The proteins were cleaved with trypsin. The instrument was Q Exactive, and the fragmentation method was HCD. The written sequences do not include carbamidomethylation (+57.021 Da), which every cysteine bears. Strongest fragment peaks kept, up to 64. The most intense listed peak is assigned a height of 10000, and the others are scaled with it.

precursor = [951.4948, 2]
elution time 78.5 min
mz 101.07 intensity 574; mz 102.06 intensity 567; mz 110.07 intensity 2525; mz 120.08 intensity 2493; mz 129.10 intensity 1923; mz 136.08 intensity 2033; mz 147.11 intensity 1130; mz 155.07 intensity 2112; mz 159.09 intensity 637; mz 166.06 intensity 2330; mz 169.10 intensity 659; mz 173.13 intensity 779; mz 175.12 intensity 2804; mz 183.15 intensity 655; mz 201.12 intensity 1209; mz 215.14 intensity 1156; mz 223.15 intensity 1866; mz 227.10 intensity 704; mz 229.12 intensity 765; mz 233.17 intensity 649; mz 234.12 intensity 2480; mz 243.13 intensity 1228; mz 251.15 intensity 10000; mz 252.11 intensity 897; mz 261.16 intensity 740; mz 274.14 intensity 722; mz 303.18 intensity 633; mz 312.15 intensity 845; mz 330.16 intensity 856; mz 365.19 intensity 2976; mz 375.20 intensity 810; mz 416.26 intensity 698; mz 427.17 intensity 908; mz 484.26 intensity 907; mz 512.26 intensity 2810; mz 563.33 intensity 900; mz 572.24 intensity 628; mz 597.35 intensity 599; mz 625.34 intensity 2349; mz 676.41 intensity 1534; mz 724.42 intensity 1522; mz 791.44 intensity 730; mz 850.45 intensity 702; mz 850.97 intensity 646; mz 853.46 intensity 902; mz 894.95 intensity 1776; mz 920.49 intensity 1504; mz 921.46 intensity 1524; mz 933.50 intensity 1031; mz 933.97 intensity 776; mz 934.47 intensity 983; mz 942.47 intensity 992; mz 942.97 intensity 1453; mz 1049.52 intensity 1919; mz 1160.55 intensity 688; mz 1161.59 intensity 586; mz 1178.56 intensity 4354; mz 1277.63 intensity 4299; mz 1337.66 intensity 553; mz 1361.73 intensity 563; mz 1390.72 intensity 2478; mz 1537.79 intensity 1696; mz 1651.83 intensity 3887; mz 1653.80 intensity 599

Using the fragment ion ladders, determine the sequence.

The precursor appears at m/z 951.4948 with charge 2+; its neutral mass is 1900.975 Da.

Reading the y ions from the C-terminus, with water plus a proton (19.018) as the start:
y1 175.12: +156.10 = R
y2 303.18: +128.06 = Q
y3 416.26: +113.08 = L/I
y4 563.33: +147.07 = F
y5 676.41: +113.08 = L/I
y6 791.44: +115.03 = D
y8 1049.52: +258.08 = perhaps E + E
y9 1178.56: +129.04 = E
y10 1277.63: +99.07 = V
y11 1390.72: +113.09 = L/I
y12 1537.79: +147.07 = F
y13 1651.83: +114.04 = N
Intact peptide (MH+) less the final y ion: 250.15 = a gap (could be H + L/I, in either order)

For the b series, read from the N-terminus and start from a proton (1.007):
b2 251.15: +250.14 = a gap (could be H + L/I, in either order)
b3 365.19: +114.04 = N
b4 512.26: +147.07 = F
b5 625.34: +113.08 = L/I
b6 724.42: +99.08 = V
b7 853.46: +129.04 = E

That gives [250.14 Da]NFLVE[258.08 Da]DLFLQR; these steps do not settle the rest. I and L are not distinguished.

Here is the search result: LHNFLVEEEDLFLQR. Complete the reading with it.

LH accounts for the 250.14 gap (calc. 250.143).
EE accounts for the 258.08 gap (calc. 258.085).
Peptide mass: 1900.968 Da (calculated).

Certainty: very strong
Annotation: y1+ = 175.12, y2+ = 303.18, y3+ = 416.26, y4+ = 563.33, y5+ = 676.41, y6+ = 791.44, y8+ = 1049.52, y9+ = 1178.56, y10+ = 1277.63, y11+ = 1390.72, y12+ = 1537.79, y13+ = 1651.83, y14++ = 894.95, b2+ = 251.15, b3+ = 365.19, b4+ = 512.26, b5+ = 625.34, b6+ = 724.42, b7+ = 853.46, y9-H2O+ = 1160.55, a2+ = 223.15, a4+ = 484.26, a5+ = 597.35, parent-NH3++ = 942.97, internal VE-CO = 201.12, internal VE = 229.12, internal FL-CO = 233.17, internal HN = 252.11, internal FL = 261.16, internal NFL = 375.20, Q immonium = 101.07, E immonium = 102.06, H immonium = 110.07, F immonium = 120.08